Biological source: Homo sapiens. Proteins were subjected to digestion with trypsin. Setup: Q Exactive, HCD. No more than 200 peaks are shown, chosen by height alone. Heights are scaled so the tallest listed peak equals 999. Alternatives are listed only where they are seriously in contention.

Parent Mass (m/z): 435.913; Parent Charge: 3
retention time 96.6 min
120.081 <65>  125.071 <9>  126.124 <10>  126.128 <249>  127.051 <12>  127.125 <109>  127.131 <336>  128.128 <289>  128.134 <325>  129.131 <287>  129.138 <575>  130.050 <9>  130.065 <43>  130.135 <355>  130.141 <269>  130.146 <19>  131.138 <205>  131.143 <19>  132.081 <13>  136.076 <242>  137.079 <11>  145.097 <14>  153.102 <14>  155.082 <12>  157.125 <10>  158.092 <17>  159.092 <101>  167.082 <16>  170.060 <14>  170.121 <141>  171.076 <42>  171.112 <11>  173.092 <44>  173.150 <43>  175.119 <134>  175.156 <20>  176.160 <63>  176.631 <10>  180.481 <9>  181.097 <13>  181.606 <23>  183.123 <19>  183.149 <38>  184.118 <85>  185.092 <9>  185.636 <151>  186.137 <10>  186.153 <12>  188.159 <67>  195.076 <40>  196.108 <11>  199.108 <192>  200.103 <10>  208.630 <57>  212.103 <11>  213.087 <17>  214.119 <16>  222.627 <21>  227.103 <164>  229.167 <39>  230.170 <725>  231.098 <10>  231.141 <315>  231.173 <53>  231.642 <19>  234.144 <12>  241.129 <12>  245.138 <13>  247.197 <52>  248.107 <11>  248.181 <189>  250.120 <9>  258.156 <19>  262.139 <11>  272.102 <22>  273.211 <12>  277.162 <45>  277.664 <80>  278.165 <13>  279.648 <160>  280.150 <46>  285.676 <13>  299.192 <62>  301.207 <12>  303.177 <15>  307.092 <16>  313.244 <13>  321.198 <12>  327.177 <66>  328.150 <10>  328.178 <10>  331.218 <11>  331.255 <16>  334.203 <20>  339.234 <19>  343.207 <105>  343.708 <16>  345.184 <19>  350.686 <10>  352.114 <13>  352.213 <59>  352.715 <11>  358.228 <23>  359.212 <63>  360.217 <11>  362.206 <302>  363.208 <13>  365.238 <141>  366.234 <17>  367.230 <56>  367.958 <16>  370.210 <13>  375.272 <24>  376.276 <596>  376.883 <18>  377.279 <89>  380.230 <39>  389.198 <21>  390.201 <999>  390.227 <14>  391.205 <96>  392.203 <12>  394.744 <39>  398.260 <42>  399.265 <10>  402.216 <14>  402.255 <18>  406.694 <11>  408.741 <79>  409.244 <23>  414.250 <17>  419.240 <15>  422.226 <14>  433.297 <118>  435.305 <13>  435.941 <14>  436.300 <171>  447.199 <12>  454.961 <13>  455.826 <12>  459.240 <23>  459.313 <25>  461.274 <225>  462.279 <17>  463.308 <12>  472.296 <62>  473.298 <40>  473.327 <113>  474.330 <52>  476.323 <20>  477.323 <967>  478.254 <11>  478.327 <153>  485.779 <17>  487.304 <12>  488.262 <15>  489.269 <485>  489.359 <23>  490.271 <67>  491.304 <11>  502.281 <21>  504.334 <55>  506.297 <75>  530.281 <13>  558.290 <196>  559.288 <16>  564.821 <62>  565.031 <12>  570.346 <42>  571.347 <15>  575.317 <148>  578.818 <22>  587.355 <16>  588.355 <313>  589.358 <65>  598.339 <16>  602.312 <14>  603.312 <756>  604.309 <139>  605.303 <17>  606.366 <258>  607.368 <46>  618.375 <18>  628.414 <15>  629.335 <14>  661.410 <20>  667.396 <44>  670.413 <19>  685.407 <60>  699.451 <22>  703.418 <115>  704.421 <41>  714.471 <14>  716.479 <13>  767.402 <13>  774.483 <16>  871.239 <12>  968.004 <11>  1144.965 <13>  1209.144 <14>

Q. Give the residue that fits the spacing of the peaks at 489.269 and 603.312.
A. Gap of 114.043 observed, consistent with residue mass 114.043 for asparagine (N).

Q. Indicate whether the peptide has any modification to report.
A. Yes. Mods: a TMT 6/10/11-plex tag on the N-terminus, carbamidomethylation on C1 and a TMT 6/10/11-plex tag on K7.

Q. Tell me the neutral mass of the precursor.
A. Result 1304.717 Da; calc: (m/z − 1.00728) × 3.

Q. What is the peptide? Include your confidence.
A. (+229.16)-C(+57.02)VNPETK(+229.16), probability 0.99

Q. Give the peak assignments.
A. 126.124 -> reporter ion, 126.128 -> reporter ion, 127.125 -> reporter ion, 127.131 -> reporter ion, 128.128 -> reporter ion, 128.134 -> reporter ion, 129.131 -> reporter ion, 129.138 -> reporter ion, 130.135 -> reporter ion, 130.141 -> reporter ion, 130.146 -> reporter ion, 131.138 -> reporter ion, 131.143 -> reporter ion, 199.108 -> internal PE-CO, 212.103 -> internal NP, 213.087 -> internal ET-H2O, 214.119 -> internal VN, 227.103 -> internal PE, 230.170 -> cleaved tag, 231.098 -> internal ET, 231.173 -> cleaved tag 13C, 328.150 -> internal PET, 343.207 -> y4-H2O(2+), 343.708 -> y4-H2O(2+) 13C, 352.213 -> y4(2+), 352.715 -> y4(2+) 13C, 362.206 -> a1, 363.208 -> a1 13C, 376.276 -> y1, 377.279 -> y1 13C, 390.201 -> b1, 391.205 -> b1 13C, 459.313 -> y2-H2O, 461.274 -> a2, 462.279 -> a2 13C, 477.323 -> y2, 478.327 -> y2 13C, 489.269 -> b2, 490.271 -> b2 13C, 575.317 -> a3, 588.355 -> y3-H2O, 589.358 -> y3-H2O 13C, 603.312 -> b3, 606.366 -> y3, 607.368 -> y3 13C, 685.407 -> y4-H2O, 703.418 -> y4, 704.421 -> y4 13C